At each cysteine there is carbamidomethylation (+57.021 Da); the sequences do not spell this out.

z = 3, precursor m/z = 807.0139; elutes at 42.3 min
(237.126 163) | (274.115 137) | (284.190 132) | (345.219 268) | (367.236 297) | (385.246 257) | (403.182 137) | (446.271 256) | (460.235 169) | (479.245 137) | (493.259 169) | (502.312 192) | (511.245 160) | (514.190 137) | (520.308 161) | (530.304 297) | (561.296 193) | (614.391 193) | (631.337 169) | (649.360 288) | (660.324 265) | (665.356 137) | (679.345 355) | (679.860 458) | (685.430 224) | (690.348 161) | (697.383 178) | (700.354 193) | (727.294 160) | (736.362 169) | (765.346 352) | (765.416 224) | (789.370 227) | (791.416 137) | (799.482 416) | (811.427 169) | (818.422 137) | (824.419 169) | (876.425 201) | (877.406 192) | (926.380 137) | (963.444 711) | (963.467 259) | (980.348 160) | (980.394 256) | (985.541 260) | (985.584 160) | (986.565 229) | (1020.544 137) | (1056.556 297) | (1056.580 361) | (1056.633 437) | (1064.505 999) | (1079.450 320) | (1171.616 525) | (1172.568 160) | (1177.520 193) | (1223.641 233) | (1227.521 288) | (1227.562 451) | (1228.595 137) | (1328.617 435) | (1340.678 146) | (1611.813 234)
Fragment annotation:
y3	345.219
y4	460.235
y6	660.324
y7	789.370
b8	980.394
b9	1079.450
y10	1177.520
Best candidate: MSEMCEVLVYDSWEAEDPTK
Probability: 90%
Modifications: only the fixed ones | Calculated mass: 2418.0066 Da | Explained intensity: 11% | Bond coverage: 7 of 19 | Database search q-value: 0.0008 | Species: Mus musculus | Measured neutral mass: 2418.020 Da

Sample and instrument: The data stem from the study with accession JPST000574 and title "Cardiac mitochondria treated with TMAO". The sample was taken from Mus musculus. Sample conditions: run type: fraction series; material: cardiac mitochondria; extract: SDS-PAGE in-gel tryptic digest. Peptides were generated by digestion with trypsin. The measurements were made on TripleTOF 5600.